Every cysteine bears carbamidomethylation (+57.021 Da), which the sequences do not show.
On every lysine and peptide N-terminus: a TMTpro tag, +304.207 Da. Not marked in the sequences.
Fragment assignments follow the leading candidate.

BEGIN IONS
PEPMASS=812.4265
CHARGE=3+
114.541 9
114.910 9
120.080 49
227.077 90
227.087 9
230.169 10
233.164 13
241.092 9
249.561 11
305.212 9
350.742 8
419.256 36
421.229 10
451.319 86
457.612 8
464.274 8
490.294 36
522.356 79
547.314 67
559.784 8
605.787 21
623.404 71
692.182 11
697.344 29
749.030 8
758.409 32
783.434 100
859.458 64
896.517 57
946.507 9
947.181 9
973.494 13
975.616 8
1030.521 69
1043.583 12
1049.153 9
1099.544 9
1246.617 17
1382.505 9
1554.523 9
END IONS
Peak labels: immonium F = 120.08, cleaved tag = 305.21, b1 = 419.26, y1 = 451.32, b2 = 490.29, y2 = 522.36, b3 = 547.31, y3 = 623.40, b5 = 758.41, y4 = 783.43, b6 = 859.46, y5 = 896.52, b7 = 973.49, b8 = 1030.52, y6 = 1043.58, b9-H2O = 1099.54
Possible sequences:
  NAGPNTNGSQFFICTAK [almost certain, 99%]
Theoretical neutral mass: 2434.2560 Da; Mass error: +0.7 ppm; Bonds covered: 13 of 16; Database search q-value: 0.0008; Measured neutral mass: 2434.258 Da; Residues whose order the peaks leave open: P4-N5, S9-F11

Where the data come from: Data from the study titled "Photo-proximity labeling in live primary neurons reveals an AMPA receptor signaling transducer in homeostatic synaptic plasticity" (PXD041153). Sample species: Rattus norvegicus. Sample conditions: material: primary neurons. Cleaved with trypsin. Acquisition was done on Orbitrap Exploris 480. Peaks come from MaxQuant's processed lists, in which most multiply charged fragments are given as 1+.